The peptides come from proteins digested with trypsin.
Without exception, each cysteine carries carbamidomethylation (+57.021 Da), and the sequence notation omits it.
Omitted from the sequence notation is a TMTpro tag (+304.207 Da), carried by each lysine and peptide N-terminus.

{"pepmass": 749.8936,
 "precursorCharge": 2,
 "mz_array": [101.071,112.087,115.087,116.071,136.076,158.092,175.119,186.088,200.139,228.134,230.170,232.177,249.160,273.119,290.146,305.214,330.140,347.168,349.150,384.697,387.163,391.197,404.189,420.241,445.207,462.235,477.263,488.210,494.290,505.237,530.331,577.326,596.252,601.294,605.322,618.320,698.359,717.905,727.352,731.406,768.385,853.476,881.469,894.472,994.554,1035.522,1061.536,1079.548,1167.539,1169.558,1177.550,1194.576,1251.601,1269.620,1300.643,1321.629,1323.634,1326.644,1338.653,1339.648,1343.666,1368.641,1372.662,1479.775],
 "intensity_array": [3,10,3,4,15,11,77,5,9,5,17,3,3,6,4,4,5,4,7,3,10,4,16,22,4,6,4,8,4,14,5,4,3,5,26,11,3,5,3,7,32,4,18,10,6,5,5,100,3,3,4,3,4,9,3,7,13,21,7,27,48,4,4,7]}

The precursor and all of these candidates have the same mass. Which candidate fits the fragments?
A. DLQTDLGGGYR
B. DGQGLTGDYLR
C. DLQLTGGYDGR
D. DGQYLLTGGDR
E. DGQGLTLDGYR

DGQYLLTGGDR, choice D. How many b and y ions match? 3 for A, 6 for B, 4 for C, 15 for D and 6 for E.

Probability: 99%
Labelled peaks:
ion	m/z
y1	175.119
y2	290.146
y3	347.168
y4	404.189
y5	505.237
y6	618.320
y7	731.406
y8	894.472
y10	1079.548
b1	420.241
b2	477.263
b3	605.322
b4	768.385
b5	881.469
b6	994.554
y1-NH3	158.092
y2-NH3	273.119
y3-NH3	330.140
y4-NH3	387.163
y5-NH3	488.210
y6-NH3	601.294
y10-H2O	1061.536
a3	577.326
a5	853.476
int(GQ)	186.088
int(GQY)	349.150
int(GQYL)	462.235
immonium Q	101.071
immonium R-NH3	112.087
immonium Y	136.076
cleaved tag	305.214